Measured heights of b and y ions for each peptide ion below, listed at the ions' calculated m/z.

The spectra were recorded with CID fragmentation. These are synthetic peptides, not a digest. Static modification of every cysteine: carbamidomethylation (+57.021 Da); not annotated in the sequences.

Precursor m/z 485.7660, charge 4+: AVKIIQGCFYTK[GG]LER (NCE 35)
Mz: 590.813, I: 100, ion: b10^2
Mz: 644.311, I: 20, ion: y9^2
Mz: 623.673, I: 13, ion: y14^3
Mz: 327.221, I: 7, ion: b6^2
Mz: 417.246, I: 7, ion: y3
Mz: 535.785, I: 7, ion: y7^2
Mz: 304.162, I: 5, ion: y2
Mz: 355.732, I: 5, ion: b7^2
Mz: 615.800, I: 5, ion: y8^2
Mz: 330.195, I: 4, ion: y4^2
Mz: 380.719, I: 4, ion: y5^2
Mz: 462.251, I: 4, ion: y6^2
Mz: 472.563, I: 4, ion: y10^3
Mz: 525.376, I: 4, ion: b5
Mz: 708.340, I: 4, ion: y10^2
Mz: 171.113, I: 3, ion: b2
Mz: 412.292, I: 3, ion: b4
Mz: 760.431, I: 3, ion: y5
Mz: 175.119, I: 2, ion: y1
Mz: 410.869, I: 2, ion: y8^3
Mz: 429.877, I: 2, ion: y9^3
Mz: 510.257, I: 2, ion: y11^3
Mz: 547.952, I: 2, ion: y12^3
Mz: 653.434, I: 2, ion: b6
Mz: 659.383, I: 2, ion: y4
Mz: 762.406, I: 2, ion: b12^2
Mz: 821.424, I: 2, ion: y12^2
Mz: 357.526, I: 1, ion: y7^3
Mz: 509.281, I: 1, ion: b9^2
Mz: 641.337, I: 1, ion: b11^2

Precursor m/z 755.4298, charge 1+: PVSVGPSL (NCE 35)
Mz: 559.309, I: 100, ion: y6
Mz: 472.277, I: 88, ion: y5
Mz: 373.208, I: 77, ion: y4
Mz: 316.187, I: 61, ion: y3
Mz: 624.335, I: 41, ion: b7
Mz: 440.250, I: 32, ion: b5
Mz: 383.229, I: 30, ion: b4
Mz: 284.160, I: 12, ion: b3
Mz: 537.303, I: 6, ion: b6
Mz: 658.377, I: 5, ion: y7
Mz: 219.134, I: 3, ion: y2

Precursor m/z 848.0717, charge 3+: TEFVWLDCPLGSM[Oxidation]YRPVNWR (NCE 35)
Mz: 1033.490, I: 100, ion: y16^2
Mz: 883.909, I: 57, ion: y14^2
Mz: 940.451, I: 51, ion: y15^2
Mz: 1034.487, I: 48, ion: b17^2
Mz: 826.395, I: 27, ion: y13^2
Mz: 1083.025, I: 23, ion: y17^2
Mz: 1156.559, I: 20, ion: y18^2
Mz: 746.380, I: 15, ion: y12^2
Mz: 827.464, I: 10, ion: y6
Mz: 378.166, I: 9, ion: b3
Mz: 477.234, I: 8, ion: b4
Mz: 776.398, I: 7, ion: b6
Mz: 641.311, I: 6, ion: y10^2
Mz: 663.314, I: 6, ion: b5
Mz: 891.425, I: 3, ion: b7
Mz: 1051.455, I: 3, ion: b8
Mz: 612.801, I: 2, ion: y9^2
Mz: 671.362, I: 1, ion: y5
Mz: 936.426, I: 1, ion: b15^2

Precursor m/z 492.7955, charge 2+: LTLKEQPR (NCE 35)
Mz: 385.730, I: 100, ion: y6^2
Mz: 529.273, I: 95, ion: y4
Mz: 436.253, I: 62, ion: y7^2
Mz: 657.368, I: 57, ion: y5
Mz: 770.452, I: 43, ion: y6
Mz: 400.230, I: 29, ion: y3
Mz: 329.188, I: 19, ion: y5^2
Mz: 272.172, I: 14, ion: y2
Mz: 215.139, I: 10, ion: b2
Mz: 585.361, I: 10, ion: b5
Mz: 713.419, I: 10, ion: b6
Mz: 456.318, I: 5, ion: b4

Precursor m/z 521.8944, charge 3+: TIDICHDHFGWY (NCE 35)
Mz: 675.272, I: 100, ion: y10^2
Mz: 691.801, I: 11, ion: b11^2
Mz: 215.139, I: 4, ion: b2
Mz: 182.081, I: 3, ion: y1
Mz: 598.761, I: 2, ion: b10^2
Mz: 617.759, I: 2, ion: y9^2
Mz: 731.814, I: 2, ion: y11^2

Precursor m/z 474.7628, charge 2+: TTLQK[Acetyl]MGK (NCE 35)
Mz: 746.423, I: 100, ion: y6
Mz: 633.339, I: 41, ion: y5
Mz: 373.715, I: 38, ion: y6^2
Mz: 444.245, I: 30, ion: b4
Mz: 505.280, I: 26, ion: y4
Mz: 203.103, I: 24, ion: b2
Mz: 204.134, I: 14, ion: y2
Mz: 335.175, I: 14, ion: y3
Mz: 745.391, I: 13, ion: b6
Mz: 424.239, I: 10, ion: y7^2
Mz: 614.351, I: 9, ion: b5
Mz: 802.413, I: 8, ion: b7
Mz: 401.710, I: 5, ion: b7^2
Mz: 847.471, I: 3, ion: y7
Mz: 147.113, I: 2, ion: y1
Mz: 253.144, I: 2, ion: y4^2
Mz: 316.187, I: 2, ion: b3
Mz: 317.173, I: 2, ion: y5^2

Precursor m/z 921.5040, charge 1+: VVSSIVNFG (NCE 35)
Mz: 846.472, I: 100, ion: b8
Mz: 699.404, I: 20, ion: b7
Mz: 585.361, I: 16, ion: b6
Mz: 486.292, I: 11, ion: b5
Mz: 723.367, I: 9, ion: y7
Mz: 549.303, I: 4, ion: y5
Mz: 636.335, I: 4, ion: y6
Mz: 436.219, I: 3, ion: y4

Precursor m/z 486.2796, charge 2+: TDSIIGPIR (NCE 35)
Mz: 555.361, I: 100, ion: y5
Mz: 442.277, I: 39, ion: y4
Mz: 417.198, I: 30, ion: b4
Mz: 530.282, I: 18, ion: b5
Mz: 755.477, I: 8, ion: y7
Mz: 217.082, I: 4, ion: b2
Mz: 385.256, I: 4, ion: y3
Mz: 304.114, I: 3, ion: b3
Mz: 587.304, I: 2, ion: b6
Mz: 668.445, I: 2, ion: y6

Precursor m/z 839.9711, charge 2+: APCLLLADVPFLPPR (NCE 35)
Mz: 1310.718, I: 100, ion: b12
Mz: 726.430, I: 96, ion: y6
Mz: 369.224, I: 78, ion: y3
Mz: 953.512, I: 63, ion: b9
Mz: 1011.562, I: 49, ion: y9
Mz: 940.525, I: 44, ion: y8
Mz: 1124.646, I: 41, ion: y10
Mz: 668.380, I: 30, ion: b6
Mz: 739.417, I: 30, ion: b7
Mz: 825.498, I: 26, ion: y7
Mz: 555.296, I: 16, ion: b5
Mz: 1237.730, I: 14, ion: y11
Mz: 854.444, I: 13, ion: b8
Mz: 442.212, I: 6, ion: b4
Mz: 482.309, I: 6, ion: y4
Mz: 329.128, I: 4, ion: b3
Mz: 804.453, I: 4, ion: y14^2
Mz: 1197.634, I: 4, ion: b11
Mz: 1350.814, I: 4, ion: y12
Mz: 629.377, I: 3, ion: y5
Mz: 1050.565, I: 2, ion: b10
Mz: 1510.845, I: 2, ion: y13
Mz: 272.172, I: 1, ion: y2

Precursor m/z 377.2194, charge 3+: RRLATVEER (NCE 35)
Mz: 478.270, I: 100, ion: b8^2
Mz: 413.748, I: 63, ion: b7^2
Mz: 175.119, I: 51, ion: y1
Mz: 304.162, I: 24, ion: y2
Mz: 433.204, I: 22, ion: y3
Mz: 487.275, I: 22, ion: y8^2
Mz: 349.227, I: 11, ion: b6^2
Mz: 532.273, I: 10, ion: y4
Mz: 157.108, I: 6, ion: b2^2
Mz: 299.693, I: 6, ion: b5^2
Mz: 409.224, I: 5, ion: y7^2
Mz: 313.210, I: 4, ion: b2
Mz: 633.320, I: 4, ion: y5
Mz: 266.640, I: 3, ion: y4^2
Mz: 213.650, I: 2, ion: b3^2
Mz: 249.169, I: 2, ion: b4^2
Mz: 352.682, I: 2, ion: y6^2
Mz: 704.357, I: 2, ion: y6
Mz: 817.441, I: 2, ion: y7
Mz: 497.331, I: 1, ion: b4

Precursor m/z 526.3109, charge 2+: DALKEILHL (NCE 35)
Mz: 460.764, I: 100, ion: b8^2
Mz: 783.461, I: 42, ion: b7
Mz: 624.372, I: 26, ion: y5
Mz: 468.797, I: 25, ion: y8^2
Mz: 752.466, I: 23, ion: y6
Mz: 269.161, I: 21, ion: y2
Mz: 433.279, I: 21, ion: y7^2
Mz: 376.737, I: 9, ion: y6^2
Mz: 382.245, I: 9, ion: y3
Mz: 670.377, I: 9, ion: b6
Mz: 495.329, I: 8, ion: y4
Mz: 187.071, I: 6, ion: b2
Mz: 300.155, I: 6, ion: b3
Mz: 557.293, I: 4, ion: b5
Mz: 865.551, I: 4, ion: y7
Mz: 920.520, I: 2, ion: b8
Mz: 428.250, I: 1, ion: b4

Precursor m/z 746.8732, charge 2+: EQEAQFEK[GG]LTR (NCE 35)
Mz: 907.500, I: 100, ion: y6
Mz: 380.719, I: 61, ion: y5^2
Mz: 760.431, I: 55, ion: y5
Mz: 631.389, I: 52, ion: y4
Mz: 1035.558, I: 48, ion: y7
Mz: 389.251, I: 39, ion: y3
Mz: 1106.595, I: 32, ion: y8
Mz: 276.167, I: 27, ion: y2
Mz: 682.352, I: 24, ion: y10^2
Mz: 1235.638, I: 22, ion: y9
Mz: 609.293, I: 19, ion: b9^2
Mz: 618.323, I: 18, ion: y9^2
Mz: 553.801, I: 17, ion: y8^2
Mz: 518.283, I: 16, ion: y7^2
Mz: 1217.580, I: 10, ion: b9
Mz: 862.358, I: 9, ion: b7
Mz: 1318.627, I: 8, ion: b10
Mz: 458.188, I: 7, ion: b4
Mz: 586.247, I: 7, ion: b5
Mz: 1104.496, I: 7, ion: b8
Mz: 733.315, I: 6, ion: b6
Mz: 258.108, I: 5, ion: b2
Mz: 387.151, I: 5, ion: b3
Mz: 552.751, I: 3, ion: b8^2
Mz: 659.817, I: 3, ion: b10^2
Mz: 454.253, I: 2, ion: y6^2
Mz: 1363.696, I: 2, ion: y10